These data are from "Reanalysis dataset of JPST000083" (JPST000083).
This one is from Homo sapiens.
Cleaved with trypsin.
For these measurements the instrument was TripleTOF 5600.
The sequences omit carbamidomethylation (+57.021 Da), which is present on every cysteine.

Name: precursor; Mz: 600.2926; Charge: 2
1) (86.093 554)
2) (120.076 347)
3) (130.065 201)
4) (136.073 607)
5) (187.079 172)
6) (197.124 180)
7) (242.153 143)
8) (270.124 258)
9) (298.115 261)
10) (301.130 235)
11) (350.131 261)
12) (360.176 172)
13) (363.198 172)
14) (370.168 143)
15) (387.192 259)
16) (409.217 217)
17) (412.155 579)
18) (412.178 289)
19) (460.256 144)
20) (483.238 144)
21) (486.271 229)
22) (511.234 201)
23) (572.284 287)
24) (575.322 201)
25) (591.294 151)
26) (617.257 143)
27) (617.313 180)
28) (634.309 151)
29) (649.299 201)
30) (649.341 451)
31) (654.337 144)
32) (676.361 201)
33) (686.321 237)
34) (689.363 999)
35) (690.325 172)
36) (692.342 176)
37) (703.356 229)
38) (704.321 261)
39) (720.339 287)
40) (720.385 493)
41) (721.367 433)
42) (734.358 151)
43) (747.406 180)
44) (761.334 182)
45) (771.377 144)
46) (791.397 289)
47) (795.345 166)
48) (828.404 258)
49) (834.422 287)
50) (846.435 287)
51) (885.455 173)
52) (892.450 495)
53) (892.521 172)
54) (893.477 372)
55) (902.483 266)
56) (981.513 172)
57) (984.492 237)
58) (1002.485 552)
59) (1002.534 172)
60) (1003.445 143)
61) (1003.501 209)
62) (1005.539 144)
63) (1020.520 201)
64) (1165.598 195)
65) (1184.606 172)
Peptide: (-17.03)-QWNVNWEIK
Confidence: strong, 95%
Modifications: cyclisation to pyroglutamate on the N-terminus
Formula: C57H78N14O15
Theoretical neutral mass: 1198.5771 Da
Precursor mass error: -5.4 ppm
Intensity explained: 19%
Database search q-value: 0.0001
Protein: Fermitin family homolog 2 (FERMT2, Q96AC1)
Taxon: Homo sapiens
Measured neutral mass: 1198.571 Da
Order taken from the database: Q1-W2, W6-K9
Identified fragments:
a2: 270.12
b2: 298.12
b3: 412.16
a4: 483.24
b4: 511.23
y4: 575.32
parent-H2O^2: 591.29
y5: 689.36
y7-NH3: 885.46
y7: 902.48